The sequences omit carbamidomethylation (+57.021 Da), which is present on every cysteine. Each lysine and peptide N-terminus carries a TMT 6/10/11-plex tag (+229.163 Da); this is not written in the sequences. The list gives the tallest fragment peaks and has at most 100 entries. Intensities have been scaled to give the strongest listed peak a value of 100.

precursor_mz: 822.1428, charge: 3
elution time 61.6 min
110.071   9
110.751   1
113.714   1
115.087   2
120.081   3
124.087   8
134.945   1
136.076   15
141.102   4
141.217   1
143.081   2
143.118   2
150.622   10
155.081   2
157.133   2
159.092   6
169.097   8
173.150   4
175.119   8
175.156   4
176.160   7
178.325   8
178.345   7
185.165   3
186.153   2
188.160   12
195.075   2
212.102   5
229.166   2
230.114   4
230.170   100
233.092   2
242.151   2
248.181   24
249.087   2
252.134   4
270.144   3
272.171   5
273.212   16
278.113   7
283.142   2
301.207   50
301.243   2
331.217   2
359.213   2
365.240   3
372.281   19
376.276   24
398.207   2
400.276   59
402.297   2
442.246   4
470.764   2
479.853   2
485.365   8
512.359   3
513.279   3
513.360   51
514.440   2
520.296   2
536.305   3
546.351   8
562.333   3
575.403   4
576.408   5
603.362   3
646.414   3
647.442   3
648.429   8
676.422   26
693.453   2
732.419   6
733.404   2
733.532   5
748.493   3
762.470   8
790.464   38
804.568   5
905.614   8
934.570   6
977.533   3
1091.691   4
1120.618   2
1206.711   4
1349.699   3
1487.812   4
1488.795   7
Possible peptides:
  AVIYNPATQADWTAKK (99%)
Calculated mass: 2463.4094 Da
Precursor mass error: -1.2 ppm
Matched intensity: 68%
Backbone bonds with an ion: 11 of 15
Protein match: Myosin-10 (MYH10, P35580)
Position in protein: 19-34
Neutral mass: 2463.407 Da
Order not fixed by the main ion series: P6-A10
Explained peaks: 230.170: whole tag, 400.276: b2, 513.360: b3, 301.207: b1, 790.464: b5, 676.422: b4, 376.276: y1, 372.281: a2, 273.212: a1, 136.076: imm. Y, 485.365: a3, 648.429: a4, 546.351: y5++, 762.470: a5, 905.614: y4, 169.097: internal-PA, 278.113: internal-YN, 159.092: imm. W, 804.568: y3, 733.532: y2, 212.102: internal-NP, 1091.691: y5, 141.102: internal-PA-CO, 252.134: internal-PAT-H2O, 230.114: internal-TQ, 1206.711: y6, 270.144: internal-PAT, 283.142: internal-NPA

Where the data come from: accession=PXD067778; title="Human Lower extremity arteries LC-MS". Derived from Homo sapiens. The sample: material: lower extremity artery. Digestion protease: trypsin. Instrument: TripleTOF 5600, HCD.